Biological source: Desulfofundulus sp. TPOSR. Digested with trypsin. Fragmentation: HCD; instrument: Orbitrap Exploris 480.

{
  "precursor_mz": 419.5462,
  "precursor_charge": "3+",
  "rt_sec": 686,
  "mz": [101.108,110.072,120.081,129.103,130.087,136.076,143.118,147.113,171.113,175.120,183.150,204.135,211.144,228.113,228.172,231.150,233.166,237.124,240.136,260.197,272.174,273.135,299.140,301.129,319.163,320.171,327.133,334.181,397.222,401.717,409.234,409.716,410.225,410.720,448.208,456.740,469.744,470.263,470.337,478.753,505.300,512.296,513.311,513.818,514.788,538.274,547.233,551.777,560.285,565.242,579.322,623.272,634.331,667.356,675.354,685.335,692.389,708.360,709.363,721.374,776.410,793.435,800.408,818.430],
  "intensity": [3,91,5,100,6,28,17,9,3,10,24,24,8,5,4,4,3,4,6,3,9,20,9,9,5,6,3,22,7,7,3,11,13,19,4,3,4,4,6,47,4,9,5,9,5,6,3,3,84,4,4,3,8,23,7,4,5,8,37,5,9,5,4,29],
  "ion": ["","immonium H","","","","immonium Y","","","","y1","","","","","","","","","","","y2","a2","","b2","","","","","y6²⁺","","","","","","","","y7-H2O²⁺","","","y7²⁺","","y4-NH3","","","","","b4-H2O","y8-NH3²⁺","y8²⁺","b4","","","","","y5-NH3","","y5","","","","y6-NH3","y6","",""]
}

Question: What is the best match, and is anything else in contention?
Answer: HYYTYTRPR
Chance of being right: 0.99